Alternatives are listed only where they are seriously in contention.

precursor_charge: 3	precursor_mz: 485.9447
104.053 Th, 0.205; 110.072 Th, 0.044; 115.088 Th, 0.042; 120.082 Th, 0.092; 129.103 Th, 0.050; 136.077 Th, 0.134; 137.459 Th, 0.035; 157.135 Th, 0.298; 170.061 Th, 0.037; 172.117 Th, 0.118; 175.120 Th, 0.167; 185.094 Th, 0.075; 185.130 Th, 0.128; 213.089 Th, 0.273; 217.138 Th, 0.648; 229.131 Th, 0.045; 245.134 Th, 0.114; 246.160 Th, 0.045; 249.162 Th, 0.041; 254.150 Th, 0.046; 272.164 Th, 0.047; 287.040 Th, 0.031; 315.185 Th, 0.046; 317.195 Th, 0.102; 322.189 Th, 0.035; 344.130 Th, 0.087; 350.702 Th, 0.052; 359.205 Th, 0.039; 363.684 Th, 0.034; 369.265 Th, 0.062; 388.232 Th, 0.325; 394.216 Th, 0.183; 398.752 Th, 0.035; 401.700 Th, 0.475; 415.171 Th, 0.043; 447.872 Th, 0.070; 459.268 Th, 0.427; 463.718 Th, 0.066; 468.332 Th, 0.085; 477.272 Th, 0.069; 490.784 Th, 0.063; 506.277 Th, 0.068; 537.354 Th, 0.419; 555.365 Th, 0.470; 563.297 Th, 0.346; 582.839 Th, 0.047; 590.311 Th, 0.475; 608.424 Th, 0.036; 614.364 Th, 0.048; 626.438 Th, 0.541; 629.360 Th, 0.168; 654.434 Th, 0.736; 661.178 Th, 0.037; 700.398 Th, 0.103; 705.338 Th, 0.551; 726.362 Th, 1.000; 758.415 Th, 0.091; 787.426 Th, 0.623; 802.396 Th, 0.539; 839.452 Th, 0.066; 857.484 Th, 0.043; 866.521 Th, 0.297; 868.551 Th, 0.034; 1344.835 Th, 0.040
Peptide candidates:
1. RLVVSVPDMAAAAR (99%)
Formula: C62H110N20O18S
Error: +6.5 ppm
Share of listed intensity explained: 54%
Cleavages seen: 11 of 13
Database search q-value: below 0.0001
Order taken from the database: R1-V3
Identified fragments:
  104.053 immonium M
  175.120 y1
  185.094 internal PD-CO
  213.089 internal PD
  229.131 y2-NH3
  246.160 y2
  317.195 y3
  344.130 internal PDM
  369.265 b3
  388.232 y4
  401.700 y8 2+
  459.268 y5
  468.332 b4
  537.354 b5-H2O
  555.365 b5
  590.311 y6
  626.438 a6
  654.434 b6
  705.338 y7
  802.396 y8
  866.521 b8

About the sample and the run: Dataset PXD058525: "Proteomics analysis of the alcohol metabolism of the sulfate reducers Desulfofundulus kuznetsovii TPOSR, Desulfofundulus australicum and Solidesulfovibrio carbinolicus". The sample: material: cells; genotype: wild type; treatment: electron donor: ethanol; dose: 20 mM; medium: sulfate basal medium with cobalt and vitamin B12; time: mid-exponential phase. enzyme=trypsin. Instrument: Orbitrap Exploris 480, HCD.